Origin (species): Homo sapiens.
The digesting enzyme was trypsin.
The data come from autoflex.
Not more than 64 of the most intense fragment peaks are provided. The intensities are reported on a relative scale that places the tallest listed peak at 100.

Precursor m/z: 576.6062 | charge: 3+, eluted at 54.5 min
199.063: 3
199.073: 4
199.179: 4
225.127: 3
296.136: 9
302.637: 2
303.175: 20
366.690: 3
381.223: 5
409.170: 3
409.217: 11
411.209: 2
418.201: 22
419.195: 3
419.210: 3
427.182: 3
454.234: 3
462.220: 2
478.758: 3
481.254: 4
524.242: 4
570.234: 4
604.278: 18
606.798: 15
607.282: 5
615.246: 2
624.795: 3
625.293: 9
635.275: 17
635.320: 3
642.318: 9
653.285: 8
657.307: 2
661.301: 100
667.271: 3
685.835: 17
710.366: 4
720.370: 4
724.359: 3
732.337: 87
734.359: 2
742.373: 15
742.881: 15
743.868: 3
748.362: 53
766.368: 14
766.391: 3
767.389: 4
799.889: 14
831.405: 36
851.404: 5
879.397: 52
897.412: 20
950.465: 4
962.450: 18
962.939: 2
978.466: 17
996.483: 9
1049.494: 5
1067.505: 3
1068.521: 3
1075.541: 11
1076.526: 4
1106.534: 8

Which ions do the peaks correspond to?
ion	m/z
y(2)	303.175
y(3)	418.201
y(4)	604.278
y(5)	661.301
y(6)	732.337
y(7)	831.405
y(8)	962.450
y(9)	1075.541
y(10) 2+	606.798
y(11) 2+	642.318
y(12) 2+	685.835
y(13) 2+	742.373
y(14) 2+	799.889
b(6)	653.285
b(7)	766.368
b(8)	897.412
b(9)	996.483
b(10)	1067.505
b(4)-H2O	427.182
b(6)-H2O	635.275
b(7)-H2O	748.362
b(8)-H2O	879.397
b(9)-H2O	978.466
b(10)-H2O	1049.494
b(11)-H2O	1106.534
a(6)	625.293
internal SAH	296.136
internal LSAH	409.217
internal HLMV	481.254
y(13) 2+ iso1	742.881

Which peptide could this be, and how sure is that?
EDLSAHLMVAGWDQR
Assignment confidence: 99%
Could also be: none

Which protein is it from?
Proteasome subunit beta type-9 (PSMB9, P28065), residues 112 to 126.